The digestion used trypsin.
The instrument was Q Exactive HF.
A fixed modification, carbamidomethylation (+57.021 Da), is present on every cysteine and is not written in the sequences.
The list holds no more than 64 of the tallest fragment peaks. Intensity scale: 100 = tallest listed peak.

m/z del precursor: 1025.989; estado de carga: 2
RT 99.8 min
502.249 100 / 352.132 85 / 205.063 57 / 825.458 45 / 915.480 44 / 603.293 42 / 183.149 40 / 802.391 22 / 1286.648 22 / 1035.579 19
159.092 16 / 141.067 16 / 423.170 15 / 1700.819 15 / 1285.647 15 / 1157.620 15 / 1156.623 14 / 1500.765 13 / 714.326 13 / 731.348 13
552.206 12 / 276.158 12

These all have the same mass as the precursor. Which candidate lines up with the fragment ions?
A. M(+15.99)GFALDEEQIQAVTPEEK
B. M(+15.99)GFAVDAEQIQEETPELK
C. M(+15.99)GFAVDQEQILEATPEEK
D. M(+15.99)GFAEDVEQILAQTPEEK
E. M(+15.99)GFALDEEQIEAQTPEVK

Candidate D. Looking at matched b and y ions, we get 6 for A, 3 for B, 8 for C, 12 for D and 3 for E.

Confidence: 0.99
Fragment assignments:
  276.16 y2 +EK
  502.25 y4 +PE
  603.29 y5 +T
  731.35 y6 +Q
  802.39 y7 +A
  915.48 y8 +L
  1156.62 y10 +QI
  1285.65 y11 +E
  205.06 b2 +M(+15.99)G
  352.13 b3 +F
  423.17 b4 +A
  552.21 b5 +E
  714.33 y6-NH3
  141.07 b2-CH4SO
  1157.62 y10 13C
  1286.65 y11 13C